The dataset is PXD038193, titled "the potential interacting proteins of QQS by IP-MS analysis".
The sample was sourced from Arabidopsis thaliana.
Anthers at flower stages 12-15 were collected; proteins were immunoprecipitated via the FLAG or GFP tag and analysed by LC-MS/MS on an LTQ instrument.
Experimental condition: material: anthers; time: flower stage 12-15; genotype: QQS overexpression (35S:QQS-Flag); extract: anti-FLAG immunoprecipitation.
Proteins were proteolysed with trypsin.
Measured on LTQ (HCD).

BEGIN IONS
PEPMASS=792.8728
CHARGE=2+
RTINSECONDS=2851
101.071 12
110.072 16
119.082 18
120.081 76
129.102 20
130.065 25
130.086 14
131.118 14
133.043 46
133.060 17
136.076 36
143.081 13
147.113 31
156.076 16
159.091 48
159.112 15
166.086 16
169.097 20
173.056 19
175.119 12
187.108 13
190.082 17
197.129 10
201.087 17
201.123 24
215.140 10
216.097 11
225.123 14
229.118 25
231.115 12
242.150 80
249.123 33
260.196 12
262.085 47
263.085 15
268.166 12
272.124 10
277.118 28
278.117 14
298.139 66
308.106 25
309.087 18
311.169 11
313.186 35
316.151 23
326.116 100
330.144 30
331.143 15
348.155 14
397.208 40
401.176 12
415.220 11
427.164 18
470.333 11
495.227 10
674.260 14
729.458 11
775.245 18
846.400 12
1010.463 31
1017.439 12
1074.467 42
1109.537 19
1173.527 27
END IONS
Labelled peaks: 166.086 [y1], 326.116 [y2], 427.164 [y3], 242.150 [b2], 313.186 [b3], 308.106 [y2-H2O], 225.123 [b2-NH3], 298.139 [int PAE], 101.071 [immonium Q], 120.081 [immonium F], 133.043 [immonium C(cam)], 136.076 [immonium Y]
Likeliest peptide: LQAPAEGTYNLTC[Carbamidomethyl]F
Confidence in the match: medium
Next best: n/a